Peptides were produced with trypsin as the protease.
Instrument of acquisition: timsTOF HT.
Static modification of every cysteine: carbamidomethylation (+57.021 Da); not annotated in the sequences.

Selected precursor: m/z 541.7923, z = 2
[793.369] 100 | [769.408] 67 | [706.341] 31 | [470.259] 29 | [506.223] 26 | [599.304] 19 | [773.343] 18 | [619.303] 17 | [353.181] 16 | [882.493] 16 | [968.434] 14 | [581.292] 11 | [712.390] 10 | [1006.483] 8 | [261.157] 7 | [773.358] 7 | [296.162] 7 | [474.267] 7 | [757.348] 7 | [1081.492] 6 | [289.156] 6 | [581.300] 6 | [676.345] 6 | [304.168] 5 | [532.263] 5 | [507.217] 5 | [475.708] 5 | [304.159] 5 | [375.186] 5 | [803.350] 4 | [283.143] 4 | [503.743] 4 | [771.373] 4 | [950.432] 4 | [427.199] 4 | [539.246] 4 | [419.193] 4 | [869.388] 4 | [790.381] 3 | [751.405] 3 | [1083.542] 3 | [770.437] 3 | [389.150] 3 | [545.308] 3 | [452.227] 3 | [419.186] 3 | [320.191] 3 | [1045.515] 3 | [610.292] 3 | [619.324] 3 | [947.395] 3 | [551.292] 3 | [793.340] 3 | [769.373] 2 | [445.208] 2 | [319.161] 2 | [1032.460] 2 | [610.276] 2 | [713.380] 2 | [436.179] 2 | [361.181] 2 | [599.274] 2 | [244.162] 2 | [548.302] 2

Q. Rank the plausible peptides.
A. {"EALGLEPEPK": "very high, 99%"}

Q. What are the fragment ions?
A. y2 at 244.162, b3-H2O at 296.162, b4-H2O at 353.181, y4 at 470.259, y5-H2O at 581.292, y5 at 599.304, y6 at 712.390, y7-H2O at 751.405, y7 at 769.408, y8 at 882.493

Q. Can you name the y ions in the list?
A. y2, y4, y5, y6, y7 and y8.